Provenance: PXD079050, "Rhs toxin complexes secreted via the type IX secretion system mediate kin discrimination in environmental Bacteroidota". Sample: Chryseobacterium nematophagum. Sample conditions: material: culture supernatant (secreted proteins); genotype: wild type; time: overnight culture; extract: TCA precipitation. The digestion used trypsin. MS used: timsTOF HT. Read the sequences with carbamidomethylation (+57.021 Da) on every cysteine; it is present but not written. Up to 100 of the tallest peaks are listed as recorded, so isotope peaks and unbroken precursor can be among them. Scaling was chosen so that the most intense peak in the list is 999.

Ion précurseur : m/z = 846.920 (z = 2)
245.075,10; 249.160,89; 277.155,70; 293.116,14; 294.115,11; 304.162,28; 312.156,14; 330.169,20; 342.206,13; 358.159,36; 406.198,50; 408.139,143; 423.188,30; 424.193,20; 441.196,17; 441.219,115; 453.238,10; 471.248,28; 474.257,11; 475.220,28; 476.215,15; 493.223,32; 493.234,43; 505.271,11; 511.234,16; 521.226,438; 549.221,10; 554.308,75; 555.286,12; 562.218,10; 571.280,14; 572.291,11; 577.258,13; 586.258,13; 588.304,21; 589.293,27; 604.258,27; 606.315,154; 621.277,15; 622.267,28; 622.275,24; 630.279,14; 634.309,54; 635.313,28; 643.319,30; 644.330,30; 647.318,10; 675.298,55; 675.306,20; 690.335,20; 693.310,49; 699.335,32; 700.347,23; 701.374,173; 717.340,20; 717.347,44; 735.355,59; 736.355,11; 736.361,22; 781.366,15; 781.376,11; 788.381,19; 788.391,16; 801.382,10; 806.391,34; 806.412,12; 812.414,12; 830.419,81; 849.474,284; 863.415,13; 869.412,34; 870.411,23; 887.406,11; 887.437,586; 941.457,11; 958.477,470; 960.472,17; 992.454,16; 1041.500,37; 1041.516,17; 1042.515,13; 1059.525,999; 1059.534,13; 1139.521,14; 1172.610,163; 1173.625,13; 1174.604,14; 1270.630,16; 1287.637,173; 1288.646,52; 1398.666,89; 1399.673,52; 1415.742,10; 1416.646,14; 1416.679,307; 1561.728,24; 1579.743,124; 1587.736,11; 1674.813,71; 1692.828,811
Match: LYEDITAGEFLHER
Estimated confidence: almost certain, 99%
Bonds covered: 12 of 13 | From protein: 2-oxoglutarate-dependent ethylene/succinate-forming enzyme (D1632_01545, A0A3M7LGM6) | Protein positions: 294-307 | Residues whose order the peaks leave open: E13-R14
Fragment matches:
y2: 304.162
y3: 441.219
y4: 554.308
y5: 701.374
y6: 830.419
y7: 887.437
y8: 958.477
y9: 1059.525
y10: 1172.610
y11: 1287.637
y12: 1416.679
y13: 1579.743
b2: 277.155
b3: 406.198
b4: 521.226
b5: 634.309
b6: 735.355
b7: 806.391
b8: 863.415
b9: 992.454
b10: 1139.521
y6-H2O: 812.414
y8-NH3: 941.457
y9-H2O: 1041.516
y12-H2O: 1398.666
y13-H2O: 1561.728
y13-H2O^2+: 781.366
b6-H2O: 717.347
b7-H2O: 788.381
a2: 249.160
a4: 493.234
a5: 606.315
p: 1692.828
int ED: 245.075
int YE: 293.116
int DIT-H2O: 312.156
int DIT: 330.169
int EDI: 358.159
int YED: 408.139
b5 isotope: 635.313
b6 isotope: 736.355
b6 isotope: 736.361
y9-H2O isotope: 1042.515
y11 isotope: 1288.646
y12-H2O isotope: 1399.673